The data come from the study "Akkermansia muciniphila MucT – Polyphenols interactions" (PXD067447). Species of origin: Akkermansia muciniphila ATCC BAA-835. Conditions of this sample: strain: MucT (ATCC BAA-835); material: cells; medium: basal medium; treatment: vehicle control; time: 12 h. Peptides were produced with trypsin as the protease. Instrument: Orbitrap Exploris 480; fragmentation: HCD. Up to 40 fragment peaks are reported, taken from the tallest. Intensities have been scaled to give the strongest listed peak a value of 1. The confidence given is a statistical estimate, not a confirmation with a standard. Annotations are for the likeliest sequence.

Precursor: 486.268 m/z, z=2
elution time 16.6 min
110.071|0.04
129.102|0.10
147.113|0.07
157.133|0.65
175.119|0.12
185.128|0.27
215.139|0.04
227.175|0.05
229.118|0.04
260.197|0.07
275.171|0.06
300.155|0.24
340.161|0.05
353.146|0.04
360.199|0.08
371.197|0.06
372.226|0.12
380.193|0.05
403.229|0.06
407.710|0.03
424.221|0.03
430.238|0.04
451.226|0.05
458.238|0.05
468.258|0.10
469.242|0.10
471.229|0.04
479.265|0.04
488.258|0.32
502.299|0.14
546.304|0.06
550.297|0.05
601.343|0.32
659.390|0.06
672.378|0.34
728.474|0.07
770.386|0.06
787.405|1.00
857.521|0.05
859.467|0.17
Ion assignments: [(175.119, "y1 +R"), (360.199, "y3 +NA"), (488.258, "y4 +Q"), (601.343, "y5 +L"), (672.378, "y6 +A"), (787.405, "y7 +D"), (185.128, "b2 +AL"), (300.155, "b3 +D"), (371.197, "b4 +A"), (471.229, "y4-NH3"), (770.386, "y7-NH3"), (157.133, "a2"), (229.118, "int(LD)")]
Top hit: ALDALQNAR - very strong, 99%
Elemental formula: C40H70N14O14
Theoretical neutral mass: 970.5196 Da
Bond coverage: 6 of 8
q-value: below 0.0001
Organism: Akkermansia muciniphila
Observed mass: 970.521 Da
Residues whose order the peaks leave open: A1-L2, N7-A8